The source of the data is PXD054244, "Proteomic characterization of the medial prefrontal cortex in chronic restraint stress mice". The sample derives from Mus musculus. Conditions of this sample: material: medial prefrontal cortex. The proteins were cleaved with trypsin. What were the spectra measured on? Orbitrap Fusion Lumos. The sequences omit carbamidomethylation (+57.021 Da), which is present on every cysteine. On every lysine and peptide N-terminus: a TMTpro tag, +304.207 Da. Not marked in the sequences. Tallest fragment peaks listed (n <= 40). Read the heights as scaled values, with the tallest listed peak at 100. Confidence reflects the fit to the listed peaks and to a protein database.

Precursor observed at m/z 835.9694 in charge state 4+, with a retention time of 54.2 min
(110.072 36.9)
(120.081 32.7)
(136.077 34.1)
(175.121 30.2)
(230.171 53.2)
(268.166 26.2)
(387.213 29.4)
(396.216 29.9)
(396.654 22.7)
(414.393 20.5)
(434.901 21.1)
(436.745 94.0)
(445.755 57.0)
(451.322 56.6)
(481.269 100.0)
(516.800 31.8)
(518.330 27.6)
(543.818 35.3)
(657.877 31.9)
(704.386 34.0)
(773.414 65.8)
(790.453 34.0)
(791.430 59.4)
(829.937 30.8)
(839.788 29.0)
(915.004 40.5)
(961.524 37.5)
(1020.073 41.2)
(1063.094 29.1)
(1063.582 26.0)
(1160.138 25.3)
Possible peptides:
#1 NVGESVAAALSPLGIEVDIDVEHGGKR (prob. 90%)
Modifications: only the fixed ones
Calculated monoisotopic mass: 3339.8284 Da
Precursor error: +6.0 ppm
Bond coverage: 8 of 26
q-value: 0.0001
Taxon: Mus musculus
Annotation:
773.414 → b5-H2O
791.430 → b5
961.524 → b7
110.072 → immonium H
543.818 → y7^2
704.386 → b4
657.877 → y9^2
175.121 → y1
1063.094 → y17^2
518.330 → b2
268.166 → internal PLG